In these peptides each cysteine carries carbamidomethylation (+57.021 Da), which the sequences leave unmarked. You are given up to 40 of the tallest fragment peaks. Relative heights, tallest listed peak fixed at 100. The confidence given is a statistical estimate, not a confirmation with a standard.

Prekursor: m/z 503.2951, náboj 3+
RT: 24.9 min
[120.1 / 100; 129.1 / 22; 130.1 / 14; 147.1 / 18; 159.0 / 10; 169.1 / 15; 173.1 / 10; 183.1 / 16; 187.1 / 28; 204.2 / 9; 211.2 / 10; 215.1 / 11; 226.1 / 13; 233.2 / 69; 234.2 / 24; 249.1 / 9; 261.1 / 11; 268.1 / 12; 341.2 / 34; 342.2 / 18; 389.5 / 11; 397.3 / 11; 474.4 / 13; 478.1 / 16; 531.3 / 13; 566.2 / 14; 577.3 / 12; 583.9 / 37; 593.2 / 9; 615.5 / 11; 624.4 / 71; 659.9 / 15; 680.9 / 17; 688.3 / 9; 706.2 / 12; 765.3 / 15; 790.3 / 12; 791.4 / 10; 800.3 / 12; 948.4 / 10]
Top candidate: MPLPAVVSFPKPPK, 90%
Modified residues: none
Elemental formula: C73H118N16O16S
Mass error: +0.2 ppm
Cleavages seen: 5 of 13
Protein's organism: Drosophila melanogaster
Measured neutral mass: 1506.863 Da
Peak assignments:
- 147.1: y1
- 341.2: y3
- 566.2: y5
- 800.3: y7
- 583.9: y11++
- 129.1: y1-H2O
- 226.1: y2-H2O
- 120.1: immonium F

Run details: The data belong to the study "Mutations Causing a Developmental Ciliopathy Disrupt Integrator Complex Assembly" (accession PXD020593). Organisms in this study: Drosophila melanogaster and Homo sapiens. Sample details: strain: S2. Digest: trypsin. The experiment used Orbitrap Fusion as its mass spectrometer. Fragment m/z values are accurate only to about 0.5.